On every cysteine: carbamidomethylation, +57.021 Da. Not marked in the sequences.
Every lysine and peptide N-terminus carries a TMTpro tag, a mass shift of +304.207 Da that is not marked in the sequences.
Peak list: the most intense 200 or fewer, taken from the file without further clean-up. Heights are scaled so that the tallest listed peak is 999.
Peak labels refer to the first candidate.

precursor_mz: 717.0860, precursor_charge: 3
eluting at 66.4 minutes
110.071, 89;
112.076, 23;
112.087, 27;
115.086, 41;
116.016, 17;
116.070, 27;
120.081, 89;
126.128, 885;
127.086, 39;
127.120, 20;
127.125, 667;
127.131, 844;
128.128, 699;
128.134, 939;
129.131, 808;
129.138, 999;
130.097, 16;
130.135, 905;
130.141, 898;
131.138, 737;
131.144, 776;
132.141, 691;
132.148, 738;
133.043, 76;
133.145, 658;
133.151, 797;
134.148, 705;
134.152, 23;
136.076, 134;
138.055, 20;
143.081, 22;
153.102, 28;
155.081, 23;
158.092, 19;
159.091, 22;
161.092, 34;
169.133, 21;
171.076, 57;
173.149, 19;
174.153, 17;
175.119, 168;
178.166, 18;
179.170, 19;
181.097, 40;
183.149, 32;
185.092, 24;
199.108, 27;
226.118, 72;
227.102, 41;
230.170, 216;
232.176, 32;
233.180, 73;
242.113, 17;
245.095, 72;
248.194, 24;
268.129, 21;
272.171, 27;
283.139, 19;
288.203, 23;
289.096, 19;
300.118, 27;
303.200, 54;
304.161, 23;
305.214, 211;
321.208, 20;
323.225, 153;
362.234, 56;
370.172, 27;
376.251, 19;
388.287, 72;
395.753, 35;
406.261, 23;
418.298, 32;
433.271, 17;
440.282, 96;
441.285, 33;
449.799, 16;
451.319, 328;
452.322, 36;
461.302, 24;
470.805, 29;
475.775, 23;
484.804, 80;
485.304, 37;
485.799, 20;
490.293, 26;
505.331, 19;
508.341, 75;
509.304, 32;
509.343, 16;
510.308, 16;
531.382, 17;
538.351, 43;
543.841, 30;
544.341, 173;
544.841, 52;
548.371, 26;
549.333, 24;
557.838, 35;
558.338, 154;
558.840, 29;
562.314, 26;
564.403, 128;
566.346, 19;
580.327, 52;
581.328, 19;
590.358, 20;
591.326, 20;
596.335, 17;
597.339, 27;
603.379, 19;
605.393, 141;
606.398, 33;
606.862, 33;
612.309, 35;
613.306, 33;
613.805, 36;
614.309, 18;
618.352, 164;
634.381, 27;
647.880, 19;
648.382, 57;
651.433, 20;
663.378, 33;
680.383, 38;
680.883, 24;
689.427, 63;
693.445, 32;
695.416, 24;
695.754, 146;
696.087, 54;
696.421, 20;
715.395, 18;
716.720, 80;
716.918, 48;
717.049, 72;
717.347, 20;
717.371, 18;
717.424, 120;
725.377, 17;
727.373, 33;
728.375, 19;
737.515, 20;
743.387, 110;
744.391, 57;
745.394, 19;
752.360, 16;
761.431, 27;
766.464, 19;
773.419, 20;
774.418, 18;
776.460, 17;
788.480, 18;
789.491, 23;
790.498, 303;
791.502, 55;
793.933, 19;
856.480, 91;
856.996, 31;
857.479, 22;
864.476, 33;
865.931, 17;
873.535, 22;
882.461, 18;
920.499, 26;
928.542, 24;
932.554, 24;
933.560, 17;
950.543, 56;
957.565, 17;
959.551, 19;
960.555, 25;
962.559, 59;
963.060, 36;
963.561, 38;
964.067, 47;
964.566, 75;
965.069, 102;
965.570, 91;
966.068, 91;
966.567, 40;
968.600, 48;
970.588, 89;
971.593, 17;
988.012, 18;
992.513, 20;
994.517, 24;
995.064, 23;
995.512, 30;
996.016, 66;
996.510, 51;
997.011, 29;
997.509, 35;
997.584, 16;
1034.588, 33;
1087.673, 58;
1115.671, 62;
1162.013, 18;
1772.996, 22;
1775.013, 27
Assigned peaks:
451.319  y1
564.403  y2
693.445  y3
790.498  y4
395.753  y4++
1034.588  y6
591.326  y7++
737.515  b1
968.600  b4
484.804  b4++
1115.671  b5
558.338  b5++
606.862  b6++
680.383  b7++
873.535  y5-CH4SO
920.499  y5-NH3
970.588  y6-CH4SO
549.333  b5-H2O++
1087.673  a5
695.754  precursor-CH4SO+++
120.081  Imm-F
305.214  cleaved tag
126.128  reporter ion
127.120  reporter ion
127.125  reporter ion
127.131  reporter ion
128.128  reporter ion
128.134  reporter ion
129.131  reporter ion
129.138  reporter ion
130.135  reporter ion
130.141  reporter ion
131.138  reporter ion
131.144  reporter ion
132.141  reporter ion
132.148  reporter ion
133.145  reporter ion
133.151  reporter ion
134.148  reporter ion
134.152  reporter ion
452.322  y1 M+1
485.304  b4++ M+1
558.840  b5++ M+1
680.883  b7++ M+1
696.087  precursor-CH4SO+++ M+1
696.421  precursor-CH4SO+++ M+2
791.502  y4 M+1
971.593  y6-CH4SO M+1
Peptide: KSGSFPM[Oxidation]PELK (0.99)
Matched intensity: 71%
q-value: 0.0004
Protein: Integrin alpha-1 (ITGA1, P56199)
Position in protein: 991-1001
Precursor neutral mass: 2148.236 Da
Stretches of unproven order: S2-S4

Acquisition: The sample material stems from Homo sapiens. Cleavage enzyme: trypsin. Acquired on Orbitrap Exploris 480 with HCD.